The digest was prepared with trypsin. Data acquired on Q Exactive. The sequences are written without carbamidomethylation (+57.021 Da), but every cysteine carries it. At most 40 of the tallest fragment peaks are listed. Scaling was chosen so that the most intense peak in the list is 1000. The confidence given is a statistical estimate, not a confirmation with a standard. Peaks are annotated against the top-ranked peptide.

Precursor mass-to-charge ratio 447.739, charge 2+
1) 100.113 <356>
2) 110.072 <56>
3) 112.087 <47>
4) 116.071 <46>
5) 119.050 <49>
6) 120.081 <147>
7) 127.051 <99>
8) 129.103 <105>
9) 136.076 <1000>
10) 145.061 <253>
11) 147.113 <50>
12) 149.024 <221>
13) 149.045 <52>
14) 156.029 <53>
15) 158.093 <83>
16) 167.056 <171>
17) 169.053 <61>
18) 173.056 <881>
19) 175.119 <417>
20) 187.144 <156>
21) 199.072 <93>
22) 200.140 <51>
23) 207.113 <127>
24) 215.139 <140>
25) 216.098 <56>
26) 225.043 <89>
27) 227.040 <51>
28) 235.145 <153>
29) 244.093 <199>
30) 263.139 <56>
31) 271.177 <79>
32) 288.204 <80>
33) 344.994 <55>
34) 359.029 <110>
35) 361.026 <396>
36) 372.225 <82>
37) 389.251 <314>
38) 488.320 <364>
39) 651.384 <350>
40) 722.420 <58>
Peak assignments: immonium Y at 136.076, b2 at 173.056, y1 at 175.119, y4 at 488.320, y5 at 651.384, y3 at 389.251, a2 at 145.061, b3 at 244.093, TI-CO internal at 187.144, YV-CO internal at 235.145, TI internal at 215.139, y1-NH3 at 158.093, y3-NH3 at 372.225, y2 at 288.204, y2-NH3 at 271.177, y6 at 722.420, YV internal at 263.139, a3 at 216.098, immonium R-NH3 at 112.087
First choice: DGAYVTIR (0.99)
Mods: none
Formula: C39H63N11O13
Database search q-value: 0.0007
Residues whose order the peaks leave open: D1-G2